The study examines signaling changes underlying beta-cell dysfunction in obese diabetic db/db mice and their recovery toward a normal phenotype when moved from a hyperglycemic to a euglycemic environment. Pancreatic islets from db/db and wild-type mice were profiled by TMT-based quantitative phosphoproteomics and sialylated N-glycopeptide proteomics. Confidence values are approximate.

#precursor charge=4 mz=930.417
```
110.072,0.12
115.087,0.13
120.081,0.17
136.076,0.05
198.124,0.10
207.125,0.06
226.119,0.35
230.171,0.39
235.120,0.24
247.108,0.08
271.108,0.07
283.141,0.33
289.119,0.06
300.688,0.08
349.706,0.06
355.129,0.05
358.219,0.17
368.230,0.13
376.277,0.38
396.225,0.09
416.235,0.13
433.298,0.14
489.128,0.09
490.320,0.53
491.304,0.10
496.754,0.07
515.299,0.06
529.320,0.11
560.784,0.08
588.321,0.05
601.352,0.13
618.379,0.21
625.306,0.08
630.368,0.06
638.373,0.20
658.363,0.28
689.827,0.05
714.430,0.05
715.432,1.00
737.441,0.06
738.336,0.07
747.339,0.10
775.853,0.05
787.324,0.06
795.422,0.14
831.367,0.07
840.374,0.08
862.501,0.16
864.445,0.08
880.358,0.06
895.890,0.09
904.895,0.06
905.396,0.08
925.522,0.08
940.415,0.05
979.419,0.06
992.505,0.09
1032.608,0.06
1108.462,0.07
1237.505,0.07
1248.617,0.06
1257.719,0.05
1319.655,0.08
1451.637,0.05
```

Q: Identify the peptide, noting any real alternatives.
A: [TMT6plex]-GELEHS[Phospho]QQEEDGEEAM[Oxidation]VGT[Phospho]PQGLFPQGGK[TMT6plex] 0.99

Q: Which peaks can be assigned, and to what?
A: 110.072 immonium H; 120.081 immonium F; 198.124 int PQ-28; 226.119 int PQ; 230.171 whole tag; 247.108 int M[Oxidation]V; 283.141 int PQG; 349.706 y5-17^2+; 358.219 y5^2+; 376.277 y1; 396.225 int PQGL; 416.235 b2; 433.298 y2; 490.320 y3; 496.754 b7-98^2+; 529.320 b3; 560.784 b8-98^2+; 601.352 y4-17; 618.379 y4; 625.306 b9-98^2+; 630.368 a4; 658.363 b4; 689.827 b10-98^2+; 715.432 y5; 747.339 b11-98^2+; 775.853 b12-98^2+; 787.324 b11-18^2+; 795.422 b5; 840.374 b13-98^2+; 862.501 y6; 864.445 b6-98; 880.358 b13-18^2+; 904.895 b14-98^2+; 905.396 b14-98^2+ iso1; 940.415 b15-98^2+; 992.505 b7-98; 1032.608 y8; 1257.719 y10

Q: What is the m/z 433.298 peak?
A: mz=433.298; ion=y2; description=the last 2 residues (GK), charge 1+